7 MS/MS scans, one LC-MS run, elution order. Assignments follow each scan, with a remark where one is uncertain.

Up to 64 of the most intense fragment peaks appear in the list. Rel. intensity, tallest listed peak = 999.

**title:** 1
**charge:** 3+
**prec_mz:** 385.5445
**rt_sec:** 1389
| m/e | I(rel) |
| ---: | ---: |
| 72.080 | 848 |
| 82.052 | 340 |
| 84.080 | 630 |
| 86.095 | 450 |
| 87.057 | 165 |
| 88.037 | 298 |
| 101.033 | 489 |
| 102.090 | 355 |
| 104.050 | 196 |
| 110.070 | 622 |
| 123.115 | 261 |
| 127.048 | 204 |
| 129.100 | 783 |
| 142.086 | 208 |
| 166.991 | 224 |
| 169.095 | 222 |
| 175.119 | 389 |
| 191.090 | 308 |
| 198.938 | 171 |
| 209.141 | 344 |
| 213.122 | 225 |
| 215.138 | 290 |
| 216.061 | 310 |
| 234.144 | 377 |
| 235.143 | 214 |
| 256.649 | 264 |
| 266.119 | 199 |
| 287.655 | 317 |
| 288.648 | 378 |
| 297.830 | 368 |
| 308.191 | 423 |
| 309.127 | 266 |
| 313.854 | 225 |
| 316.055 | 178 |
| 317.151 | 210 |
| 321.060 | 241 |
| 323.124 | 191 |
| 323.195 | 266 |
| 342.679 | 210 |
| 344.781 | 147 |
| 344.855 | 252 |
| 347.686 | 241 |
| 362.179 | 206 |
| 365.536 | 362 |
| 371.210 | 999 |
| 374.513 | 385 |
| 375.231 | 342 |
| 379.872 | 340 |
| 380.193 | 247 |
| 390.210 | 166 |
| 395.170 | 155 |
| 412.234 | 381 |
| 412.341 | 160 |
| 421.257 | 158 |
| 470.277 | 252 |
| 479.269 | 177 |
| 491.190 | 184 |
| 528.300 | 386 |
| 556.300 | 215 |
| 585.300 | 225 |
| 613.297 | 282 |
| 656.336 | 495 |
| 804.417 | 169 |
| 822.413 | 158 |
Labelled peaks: no assignments
Candidate peptides: no peptide assigned

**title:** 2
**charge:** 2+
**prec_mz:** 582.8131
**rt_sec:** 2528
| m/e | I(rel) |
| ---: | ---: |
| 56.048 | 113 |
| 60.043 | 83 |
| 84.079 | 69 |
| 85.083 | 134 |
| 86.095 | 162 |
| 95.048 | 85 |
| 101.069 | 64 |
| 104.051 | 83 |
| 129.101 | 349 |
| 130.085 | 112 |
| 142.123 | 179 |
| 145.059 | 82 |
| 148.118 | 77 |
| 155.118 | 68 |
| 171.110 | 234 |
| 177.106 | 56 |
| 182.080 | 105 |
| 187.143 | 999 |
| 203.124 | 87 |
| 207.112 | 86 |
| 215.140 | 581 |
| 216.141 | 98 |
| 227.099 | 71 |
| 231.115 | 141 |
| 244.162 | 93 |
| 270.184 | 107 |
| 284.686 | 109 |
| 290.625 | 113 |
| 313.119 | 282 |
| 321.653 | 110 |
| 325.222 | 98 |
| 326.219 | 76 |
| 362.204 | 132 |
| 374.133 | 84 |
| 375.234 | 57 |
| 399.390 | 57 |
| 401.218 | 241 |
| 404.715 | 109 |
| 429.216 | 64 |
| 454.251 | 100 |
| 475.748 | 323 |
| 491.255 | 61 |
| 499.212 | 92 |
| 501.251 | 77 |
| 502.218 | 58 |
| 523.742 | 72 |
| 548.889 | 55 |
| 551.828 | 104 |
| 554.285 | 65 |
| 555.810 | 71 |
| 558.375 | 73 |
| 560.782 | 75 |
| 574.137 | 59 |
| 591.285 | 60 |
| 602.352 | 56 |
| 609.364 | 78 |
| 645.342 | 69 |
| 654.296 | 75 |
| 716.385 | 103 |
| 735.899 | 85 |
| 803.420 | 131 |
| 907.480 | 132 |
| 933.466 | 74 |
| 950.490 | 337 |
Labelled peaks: y2 +PK (244.162), y5 +ETK(+43.01) (645.342), y6 +A (716.385), y7 +S (803.420), y8 +F (950.490), y8 2+ (475.748), b2 +TI (215.140), b3 +F (362.204), y1-H2O (129.101), y1-NH3 (130.085), y8-NH3 (933.466), b9-NH3 2+ (501.251), a2 (187.143), imm(S) (60.043), imm(K-NH3) (84.079), imm(L/I) (86.095)
Candidate peptides:
  TIFSAETK(+43.01)PK, probability 30%

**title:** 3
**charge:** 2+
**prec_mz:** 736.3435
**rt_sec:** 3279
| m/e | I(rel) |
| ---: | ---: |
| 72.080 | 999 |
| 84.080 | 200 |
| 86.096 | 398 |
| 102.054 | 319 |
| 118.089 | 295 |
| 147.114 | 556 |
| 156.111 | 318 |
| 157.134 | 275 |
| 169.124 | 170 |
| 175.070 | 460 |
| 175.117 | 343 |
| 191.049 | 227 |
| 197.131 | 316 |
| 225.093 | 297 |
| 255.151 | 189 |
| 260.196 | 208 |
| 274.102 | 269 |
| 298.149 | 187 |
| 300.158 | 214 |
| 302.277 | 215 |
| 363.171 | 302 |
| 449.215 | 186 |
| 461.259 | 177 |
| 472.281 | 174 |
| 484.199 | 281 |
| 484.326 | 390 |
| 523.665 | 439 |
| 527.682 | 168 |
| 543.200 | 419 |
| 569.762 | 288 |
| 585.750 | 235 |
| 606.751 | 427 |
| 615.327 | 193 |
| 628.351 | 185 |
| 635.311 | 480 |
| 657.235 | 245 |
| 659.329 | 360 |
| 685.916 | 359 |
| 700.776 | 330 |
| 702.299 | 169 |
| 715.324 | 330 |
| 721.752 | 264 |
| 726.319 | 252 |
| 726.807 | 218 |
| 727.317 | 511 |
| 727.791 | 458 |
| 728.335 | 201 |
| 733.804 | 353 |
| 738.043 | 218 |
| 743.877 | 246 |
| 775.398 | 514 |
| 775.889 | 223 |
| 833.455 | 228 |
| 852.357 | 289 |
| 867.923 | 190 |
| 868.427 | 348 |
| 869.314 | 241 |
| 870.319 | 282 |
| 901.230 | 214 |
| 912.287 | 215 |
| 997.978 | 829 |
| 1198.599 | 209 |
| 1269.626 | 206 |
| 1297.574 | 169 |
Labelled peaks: y1 +K (147.114), y2 +L (260.196), y7 (833.455), y10 +EVD(+21.98) (1198.599), y11 +A (1269.626), y11 2+ (635.311), b3 +SDA (274.102), b8 (869.314), y4-H2O (472.281), b5-H2O (484.199), a2 (175.070), imm(V) (72.080), imm(K-NH3) (84.080), imm(L/I) (86.096), imm(E) (102.054)
Candidate peptides:
  SDAEVDTELETLK plus a sodium ion in place of a proton (+21.982 Da), site not determined, probability 90%

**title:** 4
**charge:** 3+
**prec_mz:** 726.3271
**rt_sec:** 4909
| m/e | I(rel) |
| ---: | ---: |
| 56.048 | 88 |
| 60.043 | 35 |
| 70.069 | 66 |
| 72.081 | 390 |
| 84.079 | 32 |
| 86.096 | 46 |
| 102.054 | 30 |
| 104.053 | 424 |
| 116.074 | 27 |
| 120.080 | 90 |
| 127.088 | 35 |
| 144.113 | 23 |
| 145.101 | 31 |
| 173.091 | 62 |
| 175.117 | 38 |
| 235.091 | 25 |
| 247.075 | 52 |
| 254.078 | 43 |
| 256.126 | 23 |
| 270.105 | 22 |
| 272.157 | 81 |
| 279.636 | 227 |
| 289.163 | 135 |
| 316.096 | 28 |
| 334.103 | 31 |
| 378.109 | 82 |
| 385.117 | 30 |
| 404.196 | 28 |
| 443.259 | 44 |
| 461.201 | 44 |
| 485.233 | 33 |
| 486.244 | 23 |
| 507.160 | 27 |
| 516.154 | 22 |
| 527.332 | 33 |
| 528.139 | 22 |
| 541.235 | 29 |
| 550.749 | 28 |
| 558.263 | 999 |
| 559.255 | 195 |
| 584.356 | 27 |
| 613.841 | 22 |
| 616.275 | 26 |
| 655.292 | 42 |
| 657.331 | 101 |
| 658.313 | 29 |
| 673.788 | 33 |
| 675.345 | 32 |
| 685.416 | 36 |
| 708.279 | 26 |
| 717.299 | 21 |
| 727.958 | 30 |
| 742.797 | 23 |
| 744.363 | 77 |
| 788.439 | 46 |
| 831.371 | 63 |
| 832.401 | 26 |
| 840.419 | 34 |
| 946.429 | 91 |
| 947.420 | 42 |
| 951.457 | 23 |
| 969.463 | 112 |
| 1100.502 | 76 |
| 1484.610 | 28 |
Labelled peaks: y1 +R (175.117), y2 +N (289.163), y3 +D (404.196), y4 +G (461.201), y5 +P (558.263), y5 2+ (279.636), y6 +V (657.331), y7 +S (744.363), y9 +DS (946.429), y13 (1484.610), y13 2+ (742.797), b2 +TA (173.091), b3 +V (272.157), b4 +K(+43.01) (443.259), b7 +SYF (840.419), b8 +E (969.463), b8 2+ (485.233), b9 +M (1100.502), b9 2+ (550.749), b10 2+ +M (616.275), b11 2+ +D (673.788), b12 2+ +S (717.299), y5-NH3 (541.235), b6-H2O (675.345), b8-H2O (951.457), internal-MD (247.075), internal-PGD (270.105), internal-MDS-H2O (316.096), internal-MDS (334.103), imm(S) (60.043), imm(V) (72.081), imm(E) (102.054), imm(M) (104.053), imm(F) (120.080)
Candidate peptides:
  TAVK(+43.01)SYFEMMDSSVPGDNR, probability 85%

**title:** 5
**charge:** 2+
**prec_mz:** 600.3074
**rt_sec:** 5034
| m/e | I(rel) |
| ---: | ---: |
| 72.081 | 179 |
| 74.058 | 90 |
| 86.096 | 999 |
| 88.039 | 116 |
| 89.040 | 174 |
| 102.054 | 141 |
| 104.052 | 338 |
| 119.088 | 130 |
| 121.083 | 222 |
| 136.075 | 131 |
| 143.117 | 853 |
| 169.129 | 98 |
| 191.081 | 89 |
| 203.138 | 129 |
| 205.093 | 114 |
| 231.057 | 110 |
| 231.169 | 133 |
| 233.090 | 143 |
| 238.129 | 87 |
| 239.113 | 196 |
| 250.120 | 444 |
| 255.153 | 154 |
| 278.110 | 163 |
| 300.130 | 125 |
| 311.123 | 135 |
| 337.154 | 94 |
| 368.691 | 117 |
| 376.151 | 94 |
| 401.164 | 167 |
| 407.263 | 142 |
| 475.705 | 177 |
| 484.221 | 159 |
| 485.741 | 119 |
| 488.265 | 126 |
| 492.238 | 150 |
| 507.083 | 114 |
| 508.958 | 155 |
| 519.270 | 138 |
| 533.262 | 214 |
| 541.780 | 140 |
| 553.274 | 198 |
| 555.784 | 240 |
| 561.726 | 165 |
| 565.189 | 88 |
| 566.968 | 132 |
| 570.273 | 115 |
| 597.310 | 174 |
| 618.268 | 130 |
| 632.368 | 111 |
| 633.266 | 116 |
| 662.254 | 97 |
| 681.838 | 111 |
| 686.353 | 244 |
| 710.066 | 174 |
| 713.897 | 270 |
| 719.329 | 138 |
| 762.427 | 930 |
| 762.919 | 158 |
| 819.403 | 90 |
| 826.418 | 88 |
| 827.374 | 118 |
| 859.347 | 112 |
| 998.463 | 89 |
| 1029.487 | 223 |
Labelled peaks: y2 +LA (203.138), y6 (686.353), y9 +DDL (1029.487), b4 (401.164), b10 2+ (555.784), a2 (143.117), imm(L/I) (86.096), imm(D) (88.039)
Candidate peptides:
  GIDDLAQHFLA, probability 70%

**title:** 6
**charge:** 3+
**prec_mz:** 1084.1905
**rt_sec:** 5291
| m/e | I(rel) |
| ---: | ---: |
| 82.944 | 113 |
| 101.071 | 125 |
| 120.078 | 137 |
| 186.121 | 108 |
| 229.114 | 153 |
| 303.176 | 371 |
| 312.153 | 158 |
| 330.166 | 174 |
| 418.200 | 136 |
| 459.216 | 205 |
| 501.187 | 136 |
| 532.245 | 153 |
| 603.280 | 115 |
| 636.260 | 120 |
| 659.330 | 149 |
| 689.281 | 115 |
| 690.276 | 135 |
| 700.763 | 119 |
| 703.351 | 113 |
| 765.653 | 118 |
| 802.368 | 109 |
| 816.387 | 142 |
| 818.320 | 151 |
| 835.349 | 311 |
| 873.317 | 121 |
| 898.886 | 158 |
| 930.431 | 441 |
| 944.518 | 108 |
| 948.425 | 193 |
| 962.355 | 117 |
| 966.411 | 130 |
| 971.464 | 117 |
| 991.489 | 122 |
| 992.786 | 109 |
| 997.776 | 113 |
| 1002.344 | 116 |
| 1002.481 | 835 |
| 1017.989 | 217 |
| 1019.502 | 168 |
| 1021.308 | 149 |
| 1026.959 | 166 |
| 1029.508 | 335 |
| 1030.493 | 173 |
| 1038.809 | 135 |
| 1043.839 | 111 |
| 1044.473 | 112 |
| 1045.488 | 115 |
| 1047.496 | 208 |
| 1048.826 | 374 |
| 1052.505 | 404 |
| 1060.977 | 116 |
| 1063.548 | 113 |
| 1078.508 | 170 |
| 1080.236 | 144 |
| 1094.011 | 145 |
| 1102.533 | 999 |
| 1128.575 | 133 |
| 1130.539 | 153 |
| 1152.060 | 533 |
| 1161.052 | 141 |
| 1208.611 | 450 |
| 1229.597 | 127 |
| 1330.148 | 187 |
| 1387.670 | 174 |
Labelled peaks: y2 +QR (303.176), y3 +D (418.200), y4 +N (532.245), y5 +A (603.280), y7 +NV (816.387), y8 +N (930.431), y9 +V (1029.508), y10 +V (1128.575), y19 2+ (1002.481), y21 2+ +TV (1102.533), y22 2+ +V (1152.060), y23 2+ +L (1208.611), y25 2+ +NE (1330.148), y26 2+ +D (1387.670), b2 +LD (229.114), b3 +T (330.166), b7 (835.349), b8 +L (948.425), b9 +V (1047.496), y21-NH3 2+ (1094.011), b3-H2O (312.153), b4-H2O (459.216), b6-NH3 (689.281), b7-NH3 (818.320), b9-NH3 (1030.493), b10-H2O (1130.539), b11-H2O (1229.597), a9 (1019.502), prec-NH3 3+ (1078.508), imm(Q) (101.071), imm(F) (120.078)
Candidate peptides:
  LDTFDNELVTVPNSDLANAAVVNNVANDQR + a sodium ion in place of a proton (+21.982 Da) (site open), probability 90%

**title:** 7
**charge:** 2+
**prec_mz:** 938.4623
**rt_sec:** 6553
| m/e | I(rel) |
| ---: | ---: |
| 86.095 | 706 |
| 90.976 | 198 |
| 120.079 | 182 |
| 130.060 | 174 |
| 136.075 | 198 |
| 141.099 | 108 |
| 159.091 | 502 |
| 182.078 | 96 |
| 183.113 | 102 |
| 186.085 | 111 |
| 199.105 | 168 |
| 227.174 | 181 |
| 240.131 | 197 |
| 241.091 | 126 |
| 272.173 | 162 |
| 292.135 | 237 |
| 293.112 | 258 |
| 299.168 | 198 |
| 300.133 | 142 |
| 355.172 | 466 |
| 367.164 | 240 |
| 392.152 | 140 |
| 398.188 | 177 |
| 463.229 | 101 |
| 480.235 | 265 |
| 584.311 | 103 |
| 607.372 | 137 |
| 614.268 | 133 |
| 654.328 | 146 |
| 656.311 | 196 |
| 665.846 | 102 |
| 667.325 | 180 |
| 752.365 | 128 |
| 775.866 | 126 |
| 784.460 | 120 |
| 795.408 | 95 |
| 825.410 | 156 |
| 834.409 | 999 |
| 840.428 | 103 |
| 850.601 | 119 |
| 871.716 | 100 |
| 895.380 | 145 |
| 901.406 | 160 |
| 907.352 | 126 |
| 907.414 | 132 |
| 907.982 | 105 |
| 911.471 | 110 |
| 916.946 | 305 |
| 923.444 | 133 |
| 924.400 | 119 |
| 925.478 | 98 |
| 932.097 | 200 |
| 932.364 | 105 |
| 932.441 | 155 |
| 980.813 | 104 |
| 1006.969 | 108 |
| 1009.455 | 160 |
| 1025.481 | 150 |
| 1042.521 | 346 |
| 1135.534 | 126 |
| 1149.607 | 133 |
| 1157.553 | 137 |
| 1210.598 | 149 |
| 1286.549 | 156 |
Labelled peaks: y1 +Y (182.078), y3 +GQ (367.164), y7 (834.409), b2 +IL (227.174), b7 (840.428), b8 +A (911.471), b9 +M (1042.521), b11 +PA (1210.598), y2-NH3 (293.112), b6-NH3 (752.365), b9-NH3 (1025.481), internal-LGQ (299.168), internal-PAW (355.172), imm(L/I) (86.095), imm(Y) (136.075), imm(W) (159.091)
Candidate peptides:
  ILNNQWAAMPAWLGQY, probability 85%

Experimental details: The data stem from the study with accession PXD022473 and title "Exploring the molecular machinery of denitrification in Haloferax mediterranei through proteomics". This one is from Haloferax mediterranei ATCC 33500. The study characterises the membrane proteome of the haloarchaeon Haloferax mediterranei grown anaerobically with nitrate (denitrifying conditions). Membranes were solubilised with Triton X-100 into micelles, which were enriched for denitrification enzymes by two anion-exchange chromatography steps, and the crude extract and eluates were analysed by LC-MS/MS. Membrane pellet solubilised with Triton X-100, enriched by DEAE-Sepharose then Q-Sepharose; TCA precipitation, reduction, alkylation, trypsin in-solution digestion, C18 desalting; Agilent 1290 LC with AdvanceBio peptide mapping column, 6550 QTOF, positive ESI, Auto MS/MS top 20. Sample conditions: strain: R-4 (ATCC 33500); material: membrane fraction (detergent micelles); genotype: wild type; treatment: anaerobic with 50 mM nitrate (denitrifying); time: 6 days anaerobic incubation; medium: 20% salt water with 0.5% yeast extract; extract: Triton X-100 solubilised membrane proteins; method: reversed-phase peptide LC, positive ESI QTOF, Auto MS/MS. The protease here was trypsin. Fragmentation method: CID.